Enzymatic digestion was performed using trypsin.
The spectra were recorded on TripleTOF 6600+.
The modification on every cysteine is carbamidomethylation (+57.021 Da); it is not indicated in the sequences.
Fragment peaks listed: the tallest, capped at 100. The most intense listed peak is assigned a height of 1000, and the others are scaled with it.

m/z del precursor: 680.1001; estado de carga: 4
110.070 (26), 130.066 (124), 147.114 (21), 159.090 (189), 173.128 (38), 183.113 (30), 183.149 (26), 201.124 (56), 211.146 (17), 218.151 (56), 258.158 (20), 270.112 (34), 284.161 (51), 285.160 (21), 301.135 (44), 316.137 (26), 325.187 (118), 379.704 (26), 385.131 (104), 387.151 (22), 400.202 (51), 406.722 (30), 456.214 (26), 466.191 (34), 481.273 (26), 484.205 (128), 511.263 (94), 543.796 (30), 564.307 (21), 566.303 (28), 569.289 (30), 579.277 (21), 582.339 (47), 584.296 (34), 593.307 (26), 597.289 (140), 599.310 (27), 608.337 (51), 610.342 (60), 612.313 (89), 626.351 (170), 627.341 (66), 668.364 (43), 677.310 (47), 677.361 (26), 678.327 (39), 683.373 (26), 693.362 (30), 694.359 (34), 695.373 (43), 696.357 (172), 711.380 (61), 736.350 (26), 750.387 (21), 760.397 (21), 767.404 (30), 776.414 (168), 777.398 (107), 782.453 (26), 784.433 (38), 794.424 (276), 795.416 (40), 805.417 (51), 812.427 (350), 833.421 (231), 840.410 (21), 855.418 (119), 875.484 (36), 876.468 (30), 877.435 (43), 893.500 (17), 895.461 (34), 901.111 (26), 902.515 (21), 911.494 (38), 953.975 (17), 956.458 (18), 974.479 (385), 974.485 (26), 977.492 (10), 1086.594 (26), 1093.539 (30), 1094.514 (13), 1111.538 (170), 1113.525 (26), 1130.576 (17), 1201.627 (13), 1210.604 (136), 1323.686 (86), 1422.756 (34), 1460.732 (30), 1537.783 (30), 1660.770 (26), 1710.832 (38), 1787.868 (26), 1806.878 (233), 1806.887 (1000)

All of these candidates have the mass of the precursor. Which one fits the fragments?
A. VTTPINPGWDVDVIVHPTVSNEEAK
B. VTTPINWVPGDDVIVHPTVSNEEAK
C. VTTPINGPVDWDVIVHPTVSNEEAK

Final answer: B, VTTPINWVPGDDVIVHPTVSNEEAK. Matched b and y ions by option: 12 for A, 16 for B and 13 for C.

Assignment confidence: 0.99
Peaks accounted for:
mz,ion
1806.887,y17
974.479,y9
812.427,b7
794.424,b7-18
159.090,W immonium
1111.538,y10
626.351,b6
597.289,y11-17^2
1210.604,y11
484.205,internal PGDDV
855.418,y16^2
325.187,internal PIN
511.263,internal PINW
1323.686,y12
218.151,y2
201.124,b2
608.337,b6-18
284.161,b3-18
677.310,y6
877.435,y8
911.494,b8
173.128,a2
784.433,a7
1422.756,y13
1093.539,y10-18
183.113,b2-18
1537.783,y14
110.070,H immonium
387.151,internal GDDV
147.114,y1
760.397,y14-18^2
956.458,y9-18
893.500,b8-18
1094.514,y10-17